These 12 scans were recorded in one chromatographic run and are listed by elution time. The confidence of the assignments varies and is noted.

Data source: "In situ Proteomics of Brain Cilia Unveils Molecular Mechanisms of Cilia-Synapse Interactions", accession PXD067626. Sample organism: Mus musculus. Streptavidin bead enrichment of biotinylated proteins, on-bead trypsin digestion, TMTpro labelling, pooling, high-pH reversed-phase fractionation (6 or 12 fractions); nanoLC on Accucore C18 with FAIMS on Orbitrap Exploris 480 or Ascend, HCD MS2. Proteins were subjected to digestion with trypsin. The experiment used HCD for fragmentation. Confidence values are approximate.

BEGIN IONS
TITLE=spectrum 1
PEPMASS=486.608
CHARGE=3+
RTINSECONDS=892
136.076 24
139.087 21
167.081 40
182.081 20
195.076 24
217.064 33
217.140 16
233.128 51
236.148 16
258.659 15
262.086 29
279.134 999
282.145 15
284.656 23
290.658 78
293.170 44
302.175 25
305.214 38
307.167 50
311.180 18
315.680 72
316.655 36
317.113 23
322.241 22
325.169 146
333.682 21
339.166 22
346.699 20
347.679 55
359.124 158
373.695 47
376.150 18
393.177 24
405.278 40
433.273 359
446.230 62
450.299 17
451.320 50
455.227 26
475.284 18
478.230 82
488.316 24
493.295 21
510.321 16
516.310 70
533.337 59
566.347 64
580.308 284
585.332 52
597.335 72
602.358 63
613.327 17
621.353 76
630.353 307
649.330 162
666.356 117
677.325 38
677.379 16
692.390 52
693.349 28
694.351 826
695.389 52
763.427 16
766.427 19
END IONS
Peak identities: y1 at 451.320, y2 at 566.347, y3 at 695.389, y4 at 766.427, b2 at 493.295, b3 at 621.353, b4 at 692.390, b5 at 763.427, y3-H2O at 677.379, b2-H2O at 475.284, intact tag at 305.214
Best match: (+304.21)-STQAAEDK(+304.21) (fairly confident)
Modifications: a TMTpro tag on the N-terminus and a TMTpro tag on K8
Cleavages seen: 6 of 7
Taxon: Mus musculus

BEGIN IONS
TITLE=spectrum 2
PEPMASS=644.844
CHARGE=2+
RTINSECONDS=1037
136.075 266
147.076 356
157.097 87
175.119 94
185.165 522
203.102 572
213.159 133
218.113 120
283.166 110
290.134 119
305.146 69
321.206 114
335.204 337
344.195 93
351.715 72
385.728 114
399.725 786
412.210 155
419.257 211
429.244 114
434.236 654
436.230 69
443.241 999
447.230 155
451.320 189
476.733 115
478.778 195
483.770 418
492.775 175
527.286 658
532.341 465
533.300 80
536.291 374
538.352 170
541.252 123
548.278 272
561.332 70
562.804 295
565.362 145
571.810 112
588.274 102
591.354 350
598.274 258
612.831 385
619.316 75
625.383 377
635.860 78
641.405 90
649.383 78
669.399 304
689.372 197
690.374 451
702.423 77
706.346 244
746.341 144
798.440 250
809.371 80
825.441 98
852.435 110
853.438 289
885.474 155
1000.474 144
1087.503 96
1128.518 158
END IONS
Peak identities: y1 at 147.076, y2 at 218.113, y3 at 305.146, b1 at 419.257, b2 at 532.341, b3 at 669.399, b4 at 798.440, b4^2+ at 399.725, b5 at 885.474, b5^2+ at 443.241, b6^2+ at 492.775, b7^2+ at 536.291, b8^2+ at 571.810, b5-H2O^2+ at 434.236, b6-H2O^2+ at 483.770, b7-H2O^2+ at 527.286, b8-H2O^2+ at 562.804, a3 at 641.405
Best match: (+304.21)-NIHESVSAQ (confident)
Modifications: a TMTpro tag on the N-terminus
Cleavages seen: 8 of 8
Taxon: Mus musculus

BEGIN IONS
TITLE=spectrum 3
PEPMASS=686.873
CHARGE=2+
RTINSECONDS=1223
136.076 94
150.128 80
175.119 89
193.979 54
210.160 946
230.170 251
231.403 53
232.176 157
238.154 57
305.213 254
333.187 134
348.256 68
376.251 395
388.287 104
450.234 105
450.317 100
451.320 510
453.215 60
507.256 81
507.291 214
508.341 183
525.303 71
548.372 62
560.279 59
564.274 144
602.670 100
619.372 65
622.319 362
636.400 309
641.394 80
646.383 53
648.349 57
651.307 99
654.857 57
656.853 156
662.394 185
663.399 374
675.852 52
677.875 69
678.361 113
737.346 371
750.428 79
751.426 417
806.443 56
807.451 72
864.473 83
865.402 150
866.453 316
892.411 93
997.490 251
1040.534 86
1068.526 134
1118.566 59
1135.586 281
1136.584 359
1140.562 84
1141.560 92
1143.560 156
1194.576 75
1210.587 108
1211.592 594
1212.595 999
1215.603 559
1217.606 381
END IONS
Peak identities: y1 at 451.320, y2 at 508.341, y3 at 636.400, y4 at 751.426, y5 at 866.453, y6 at 997.490, b1 at 376.251, b2 at 507.291, b3 at 622.319, b4 at 737.346, b5 at 865.402, y3-NH3 at 619.372, a1 at 348.256, precursor-NH3^2+ at 678.361, intact tag at 305.213
Best match: (+304.21)-AMN(+0.98)DQGK(+304.21) (confident)
Modifications: a TMTpro tag on the N-terminus, deamidation on N3 and a TMTpro tag on K7
Cleavages seen: 6 of 6
Taxon: Mus musculus

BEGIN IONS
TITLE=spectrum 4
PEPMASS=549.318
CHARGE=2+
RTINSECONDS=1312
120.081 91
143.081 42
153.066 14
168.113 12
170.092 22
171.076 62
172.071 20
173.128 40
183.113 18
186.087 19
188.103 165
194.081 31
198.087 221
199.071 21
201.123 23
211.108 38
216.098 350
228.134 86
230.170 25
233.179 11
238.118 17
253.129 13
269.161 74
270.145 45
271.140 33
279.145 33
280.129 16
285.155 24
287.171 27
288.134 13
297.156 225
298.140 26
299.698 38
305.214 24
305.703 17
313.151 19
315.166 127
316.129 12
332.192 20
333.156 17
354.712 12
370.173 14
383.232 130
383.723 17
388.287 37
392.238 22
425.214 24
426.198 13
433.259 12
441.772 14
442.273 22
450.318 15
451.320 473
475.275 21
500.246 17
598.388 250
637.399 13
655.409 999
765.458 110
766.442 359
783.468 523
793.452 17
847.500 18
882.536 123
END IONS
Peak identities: y1 at 451.320, y2 at 598.388, y3 at 655.409, y4 at 783.468, y4^2+ at 392.238, y5 at 882.536, y5^2+ at 441.772, b2 at 216.098, b3 at 315.166, b5 at 500.246, y3-H2O at 637.399, y4-H2O at 765.458, y4-NH3 at 766.442, y4-NH3^2+ at 383.723, y5-NH3^2+ at 433.259, b2-H2O at 198.087, b2-NH3 at 199.071, b3-H2O at 297.156, b3-NH3 at 298.140, b4-H2O at 425.214, b4-NH3 at 426.198, a2 at 188.103, a3 at 287.171, int TV-CO at 173.128, int TV-H2O at 183.113, int QG at 186.087, int TV at 201.123, int VQ at 228.134, int VQG at 285.155, int QGF at 333.156, immonium F at 120.081, intact tag at 305.214
Best match: NTVQGFK(+304.21) (confident)
Modifications: a TMTpro tag on K7
Cleavages seen: 5 of 6
Taxon: Mus musculus

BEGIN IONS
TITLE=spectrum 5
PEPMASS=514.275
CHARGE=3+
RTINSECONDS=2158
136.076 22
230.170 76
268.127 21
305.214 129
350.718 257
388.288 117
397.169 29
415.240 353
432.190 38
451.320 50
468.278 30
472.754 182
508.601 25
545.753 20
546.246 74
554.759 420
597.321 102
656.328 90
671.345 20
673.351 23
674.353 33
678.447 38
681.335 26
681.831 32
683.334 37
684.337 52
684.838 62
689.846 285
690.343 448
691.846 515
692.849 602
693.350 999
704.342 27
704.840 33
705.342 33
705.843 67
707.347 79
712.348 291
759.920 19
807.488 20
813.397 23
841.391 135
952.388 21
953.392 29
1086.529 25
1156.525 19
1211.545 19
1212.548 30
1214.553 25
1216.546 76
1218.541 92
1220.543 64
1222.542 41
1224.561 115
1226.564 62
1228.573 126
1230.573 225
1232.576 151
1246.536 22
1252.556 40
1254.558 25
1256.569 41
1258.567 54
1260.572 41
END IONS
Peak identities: y1 at 451.320, y3 at 678.447, y4^2+ at 415.240, y5^2+ at 472.754, b1 at 468.278, b2 at 597.321, b3 at 712.348, precursor-NH3^3+ at 508.601, immonium Y at 136.076, intact tag at 305.214
Best match: (+304.21)-YEDEINK(+304.21) plus a sodium ion in place of a proton (+21.982 Da), site not determined (fairly confident)

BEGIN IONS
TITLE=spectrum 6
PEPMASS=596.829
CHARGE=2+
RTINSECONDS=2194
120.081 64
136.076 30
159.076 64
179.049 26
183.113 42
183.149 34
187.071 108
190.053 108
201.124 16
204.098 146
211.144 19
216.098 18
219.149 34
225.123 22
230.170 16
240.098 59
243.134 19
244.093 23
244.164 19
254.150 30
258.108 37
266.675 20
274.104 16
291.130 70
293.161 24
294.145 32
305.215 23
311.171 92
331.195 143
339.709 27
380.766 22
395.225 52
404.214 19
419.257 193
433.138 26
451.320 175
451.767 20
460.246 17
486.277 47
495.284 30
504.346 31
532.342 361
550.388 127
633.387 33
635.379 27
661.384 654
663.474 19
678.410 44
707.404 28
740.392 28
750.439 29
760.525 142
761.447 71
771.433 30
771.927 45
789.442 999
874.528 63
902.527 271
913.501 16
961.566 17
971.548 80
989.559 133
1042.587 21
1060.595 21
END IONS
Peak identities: y2 at 204.098, y3 at 291.130, y4 at 404.214, b1 at 419.257, b2 at 532.342, b3 at 661.384, b4 at 789.442, b5 at 902.527, b6 at 989.559, b7 at 1060.595, y2-NH3 at 187.071, y3-NH3 at 274.104, b4-H2O at 771.433, b6-H2O at 971.548, b7-H2O at 1042.587, a2 at 504.346, a3 at 633.387, a4 at 761.447, a5 at 874.528, a6 at 961.566, int SA at 159.076, int IS-H2O at 183.113, int IS at 201.124, int LE-H2O at 225.123, int EQ-H2O at 240.098, int LE at 243.134, int EQ at 258.108, intact tag at 305.215
Best match: (+304.21)-NLEQISAN (confident)
Modifications: a TMTpro tag on the N-terminus
Cleavages seen: 7 of 7
Taxon: Mus musculus

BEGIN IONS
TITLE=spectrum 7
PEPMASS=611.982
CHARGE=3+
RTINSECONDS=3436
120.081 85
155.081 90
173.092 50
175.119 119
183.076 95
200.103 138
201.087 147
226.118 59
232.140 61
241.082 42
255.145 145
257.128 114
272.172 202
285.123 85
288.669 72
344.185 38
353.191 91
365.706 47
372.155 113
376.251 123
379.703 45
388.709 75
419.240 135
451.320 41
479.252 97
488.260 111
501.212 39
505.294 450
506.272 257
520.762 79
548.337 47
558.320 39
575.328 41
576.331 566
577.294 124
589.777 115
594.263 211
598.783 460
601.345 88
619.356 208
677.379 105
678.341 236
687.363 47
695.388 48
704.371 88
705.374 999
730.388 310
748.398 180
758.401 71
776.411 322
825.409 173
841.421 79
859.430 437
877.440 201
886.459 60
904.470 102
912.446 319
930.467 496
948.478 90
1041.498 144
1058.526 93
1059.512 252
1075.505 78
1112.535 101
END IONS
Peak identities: y1 at 175.119, y2 at 272.172, y3 at 419.240, y4 at 506.272, y5 at 619.356, y6 at 748.398, y7 at 859.430, y8 at 930.467, y9 at 1058.526, b1 at 376.251, b2 at 505.294, b3 at 576.331, b4 at 705.374, b5 at 776.411, b6 at 904.470, y2-NH3 at 255.145, y4-H2O at 488.260, y5-H2O at 601.345, y6-H2O at 730.388, y7-H2O at 841.421, y9-NH3 at 1041.498, y9-H2O^2+ at 520.762, y10-NH3 at 1112.535, b3-H2O at 558.320, b4-H2O at 687.363, b5-H2O at 758.401, b6-H2O at 886.459, a3 at 548.337, a4 at 677.379, int AE(-18.01)-CO at 155.081, int EA-CO at 173.092, int AE(-18.01) at 183.076, int AQ at 200.103, int EA at 201.087, int E(-18.01)E at 241.082, immonium F at 120.081
Best match: (+304.21)-AEAEAQAE(-18.01)ELSFPR (leaning); alternatively (+304.21)-AEAEAQAEE(-18.01)LSFPR (doubtful)
Too few site-determining ions to place the modification firmly.

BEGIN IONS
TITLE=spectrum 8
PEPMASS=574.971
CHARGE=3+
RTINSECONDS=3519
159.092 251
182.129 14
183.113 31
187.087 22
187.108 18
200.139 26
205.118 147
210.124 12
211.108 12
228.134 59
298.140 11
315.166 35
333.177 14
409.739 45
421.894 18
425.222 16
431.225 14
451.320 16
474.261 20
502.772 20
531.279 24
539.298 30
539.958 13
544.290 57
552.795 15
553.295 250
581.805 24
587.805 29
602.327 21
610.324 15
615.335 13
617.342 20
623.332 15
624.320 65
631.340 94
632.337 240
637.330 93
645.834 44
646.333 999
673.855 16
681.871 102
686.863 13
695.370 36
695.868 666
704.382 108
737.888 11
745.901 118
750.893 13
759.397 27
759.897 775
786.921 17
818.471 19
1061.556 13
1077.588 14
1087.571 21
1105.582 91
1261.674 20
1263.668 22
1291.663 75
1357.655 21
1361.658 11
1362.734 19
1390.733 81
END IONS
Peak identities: y2 at 205.118, y3 at 333.177, b4 at 818.471, b4^2+ at 409.739, b5^2+ at 474.261, b6^2+ at 502.772, b7 at 1105.582, b7^2+ at 553.295, b8 at 1291.663, b8^2+ at 646.333, b9 at 1390.733, b9^2+ at 695.868, b10^2+ at 759.897, y2-H2O at 187.108, y3-H2O at 315.166, b7-H2O at 1087.571, b7-H2O^2+ at 544.290, b8-H2O^2+ at 637.330, b9-H2O^2+ at 686.863, b10-H2O^2+ at 750.893, a7 at 1077.588, a8 at 1263.668, a9 at 1362.734, int VQ-CO at 200.139, int VQ at 228.134, immonium W at 159.092
Best match: (+304.21)-LREDEGTWVQVS (confident)
Modifications: a TMTpro tag on the N-terminus
Cleavages seen: 7 of 11
Taxon: Mus musculus

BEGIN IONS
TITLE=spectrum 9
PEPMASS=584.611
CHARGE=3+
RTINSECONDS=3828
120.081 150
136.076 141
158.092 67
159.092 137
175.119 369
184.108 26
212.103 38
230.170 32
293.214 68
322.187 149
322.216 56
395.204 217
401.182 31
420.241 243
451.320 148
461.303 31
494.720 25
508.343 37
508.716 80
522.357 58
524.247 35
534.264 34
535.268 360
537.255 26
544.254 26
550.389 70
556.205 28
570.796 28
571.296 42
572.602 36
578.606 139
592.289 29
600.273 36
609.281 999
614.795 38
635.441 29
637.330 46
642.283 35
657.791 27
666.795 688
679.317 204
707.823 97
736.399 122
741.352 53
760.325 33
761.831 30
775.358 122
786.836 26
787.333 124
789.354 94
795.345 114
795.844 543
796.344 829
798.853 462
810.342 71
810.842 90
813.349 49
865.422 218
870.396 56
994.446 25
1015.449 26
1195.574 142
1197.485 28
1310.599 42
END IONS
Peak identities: y1 at 175.119, y3 at 395.204, y4 at 524.247, y5 at 637.330, y6 at 736.399, y8^2+ at 537.255, y10^2+ at 609.281, y11^2+ at 666.795, b1 at 420.241, b2 at 535.268, b3 at 592.289, b4 at 679.317, y1-NH3 at 158.092, y7-NH3 at 870.396, y10-H2O^2+ at 600.273, y11-H2O^2+ at 657.791, precursor-H2O^3+ at 578.606, immonium Y at 136.076, immonium W at 159.092
Best match: (+304.21)-DDGSWEVIEGYR plus a sodium ion in place of a proton (+21.982 Da), site not determined (fairly confident)
Taxon: Mus musculus

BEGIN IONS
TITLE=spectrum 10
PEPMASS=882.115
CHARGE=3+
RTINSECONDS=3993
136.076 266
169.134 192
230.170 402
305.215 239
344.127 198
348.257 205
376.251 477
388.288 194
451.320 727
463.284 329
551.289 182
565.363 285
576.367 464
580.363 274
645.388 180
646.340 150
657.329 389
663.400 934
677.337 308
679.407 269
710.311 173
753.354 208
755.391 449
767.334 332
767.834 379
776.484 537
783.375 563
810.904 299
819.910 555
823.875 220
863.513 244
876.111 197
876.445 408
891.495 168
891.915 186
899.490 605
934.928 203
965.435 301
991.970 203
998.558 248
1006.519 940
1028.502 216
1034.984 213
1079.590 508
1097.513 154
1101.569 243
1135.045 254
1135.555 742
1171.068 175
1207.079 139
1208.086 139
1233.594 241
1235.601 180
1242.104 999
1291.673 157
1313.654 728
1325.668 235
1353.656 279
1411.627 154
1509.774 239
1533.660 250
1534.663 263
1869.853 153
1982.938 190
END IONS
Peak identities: y1 at 451.320, y2 at 580.363, y4 at 776.484, y5 at 863.513, y7 at 1101.569, y7^2+ at 551.289, y9 at 1313.654, y9^2+ at 657.329, y11 at 1509.774, y11^2+ at 755.391, y12^2+ at 819.910, y16^2+ at 1034.984, y18^2+ at 1135.045, b1 at 376.251, b2 at 463.284, b3 at 576.367, b4 at 663.400, b6 at 891.495, b7 at 1006.519, b8 at 1135.555, y12-H2O^2+ at 810.904, b4-H2O at 645.388, a1 at 348.257, precursor-H2O^3+ at 876.111, precursor-NH3^3+ at 876.445, int PMD at 344.127, intact tag at 305.215
Best match: (+304.21)-ASLSPMDEPVPDSESPVEK(+304.21), carrying a sodium ion in place of a proton (+21.982 Da) at an undetermined site (fairly confident)
Taxon: Mus musculus

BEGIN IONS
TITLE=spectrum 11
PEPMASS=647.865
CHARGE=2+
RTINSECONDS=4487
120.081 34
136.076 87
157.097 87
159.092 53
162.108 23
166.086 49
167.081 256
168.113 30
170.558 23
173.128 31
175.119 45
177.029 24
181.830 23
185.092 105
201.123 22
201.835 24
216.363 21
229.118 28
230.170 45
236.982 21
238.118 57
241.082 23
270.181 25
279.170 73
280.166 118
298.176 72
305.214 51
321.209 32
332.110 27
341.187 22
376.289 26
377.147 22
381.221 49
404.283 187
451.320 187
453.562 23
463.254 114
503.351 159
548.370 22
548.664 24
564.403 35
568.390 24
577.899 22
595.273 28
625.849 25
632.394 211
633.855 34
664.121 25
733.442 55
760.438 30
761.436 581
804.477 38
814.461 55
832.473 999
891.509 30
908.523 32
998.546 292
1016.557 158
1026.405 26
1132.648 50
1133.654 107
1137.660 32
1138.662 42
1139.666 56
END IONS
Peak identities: y1 at 166.086, y2 at 279.170, y4 at 463.254, b1 at 404.283, b2 at 503.351, b3 at 632.394, b4 at 761.436, b5 at 832.473, b7 at 1016.557, b5-H2O at 814.461, b7-H2O at 998.546, a1 at 376.289, a4 at 733.442, a5 at 804.477, int PS-CO at 157.097, int PS-H2O at 167.081, int SI-CO at 173.128, int PS at 185.092, int SI at 201.123, int VE at 229.118, int PSI-H2O at 280.166, int PSI at 298.176, immonium F at 120.081, intact tag at 305.214
Best match: (+304.21)-VVEEAPSIF (confident)
Modifications: a TMTpro tag on the N-terminus
Cleavages seen: 7 of 8
Taxon: Mus musculus

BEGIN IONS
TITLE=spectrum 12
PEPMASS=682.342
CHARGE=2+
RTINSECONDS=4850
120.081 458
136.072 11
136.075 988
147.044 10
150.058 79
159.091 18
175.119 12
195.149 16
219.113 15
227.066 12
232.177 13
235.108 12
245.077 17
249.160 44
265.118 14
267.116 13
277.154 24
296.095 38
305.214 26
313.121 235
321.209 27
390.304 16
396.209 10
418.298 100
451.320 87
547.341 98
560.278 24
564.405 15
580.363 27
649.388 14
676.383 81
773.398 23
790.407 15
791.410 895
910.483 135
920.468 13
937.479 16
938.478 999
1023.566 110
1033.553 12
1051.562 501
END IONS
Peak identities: y1 at 150.058, y2 at 313.121, b1 at 418.298, b2 at 547.341, b3 at 676.383, b4 at 791.410, b5 at 938.478, b6 at 1051.562, b4-H2O at 773.398, b5-H2O at 920.468, b6-H2O at 1033.553, a1 at 390.304, a5 at 910.483, a6 at 1023.566, int ED-H2O at 227.066, int ED at 245.077, int LY-CO at 249.160, int LY at 277.154, immonium F at 120.081, immonium Y at 136.075, intact tag at 305.214
Best match: (+304.21)-LEEDFLYM (confident)
Modifications: a TMTpro tag on the N-terminus
Cleavages seen: 7 of 7
Taxon: Mus musculus